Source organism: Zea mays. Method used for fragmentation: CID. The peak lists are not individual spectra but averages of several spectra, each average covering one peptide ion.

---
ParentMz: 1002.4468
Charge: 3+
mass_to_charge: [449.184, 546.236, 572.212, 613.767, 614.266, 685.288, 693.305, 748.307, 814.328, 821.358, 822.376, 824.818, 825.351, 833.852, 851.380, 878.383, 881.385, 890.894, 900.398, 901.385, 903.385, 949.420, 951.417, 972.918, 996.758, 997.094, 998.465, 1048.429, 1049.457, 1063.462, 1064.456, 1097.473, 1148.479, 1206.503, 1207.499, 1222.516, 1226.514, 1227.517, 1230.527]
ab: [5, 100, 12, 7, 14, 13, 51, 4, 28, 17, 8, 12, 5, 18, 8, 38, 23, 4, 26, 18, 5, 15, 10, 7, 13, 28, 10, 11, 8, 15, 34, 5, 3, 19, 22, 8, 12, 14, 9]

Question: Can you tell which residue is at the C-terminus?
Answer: R, that is, arginine.

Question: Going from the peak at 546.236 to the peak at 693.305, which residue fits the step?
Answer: A difference of 147.069 is observed; it matches phenylalanine (F), residue mass 147.068.

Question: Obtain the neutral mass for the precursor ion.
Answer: 3004.319 Da. Working: subtract the proton mass 1.00728 from the m/z, then multiply by 3.

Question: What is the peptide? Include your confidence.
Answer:
1. PTDEELESFGTPDFTIYNAGQFPC(+57.02)NR	99%

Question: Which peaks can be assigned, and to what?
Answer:
449.184,y3
546.236,y4
693.305,y5
821.358,y6
878.383,y7
949.420,y8
1063.462,y9
1226.514,y10
613.767,y10^2
900.398,y15^2
572.212,b5
685.288,b6
814.328,b7
901.385,b8
1048.429,b9
1206.503,b11
996.758,parent-NH3^3
822.376,y6+i
997.094,parent-NH3^3+i
1207.499,b11+i
1227.517,y10+i

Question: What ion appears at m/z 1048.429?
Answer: The ion b9 gives the peak at m/z 1048.429; it corresponds to the first 9 residues (PTDEELESF), charge 1+.

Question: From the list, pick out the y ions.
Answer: y3, y4, y5, y6, y7, y8, y9, y10 and y15.